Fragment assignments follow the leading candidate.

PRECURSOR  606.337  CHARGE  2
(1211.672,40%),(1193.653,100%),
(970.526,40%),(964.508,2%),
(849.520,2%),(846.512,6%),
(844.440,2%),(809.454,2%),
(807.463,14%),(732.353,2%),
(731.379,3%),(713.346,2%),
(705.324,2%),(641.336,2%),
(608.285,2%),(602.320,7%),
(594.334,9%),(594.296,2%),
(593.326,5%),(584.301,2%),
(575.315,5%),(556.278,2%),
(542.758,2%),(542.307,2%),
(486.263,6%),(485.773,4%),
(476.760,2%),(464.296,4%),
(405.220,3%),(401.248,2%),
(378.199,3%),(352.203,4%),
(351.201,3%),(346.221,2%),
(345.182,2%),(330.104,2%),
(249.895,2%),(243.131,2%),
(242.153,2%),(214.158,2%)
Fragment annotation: 351.201 is y3; 464.296 is y4; 593.326 is y5; 807.463 is y6; 970.526 is y7; 485.773 is y7^2; 542.307 is y8^2; 242.153 is b2; 405.220 is b3; 575.315 is y5-H2O; 476.760 is y7-H2O^2; 602.320 is b4-NH3; 844.440 is b6-NH3; 214.158 is a2; 1211.672 is precursor
Plausible peptides:
1. QIYK[hydroxyisobutyryl]ELGFK	probable
Mods: hydroxyisobutyrylation on K4
Elemental formula: C58H90N12O16
Bond coverage: 6 of 8
From protein: Prostamide/prostaglandin F synthase (Prxl2b, Q9DB60)
Location: 98-106
Species: Mus musculus
Precursor neutral mass: 1210.659 Da

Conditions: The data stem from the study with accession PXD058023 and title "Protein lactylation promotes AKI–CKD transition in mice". Source organism: Mus musculus. The digestion used trypsin. The data come from timsTOF Pro. Fragments with a clear isotope pattern were recalculated as singly charged ions.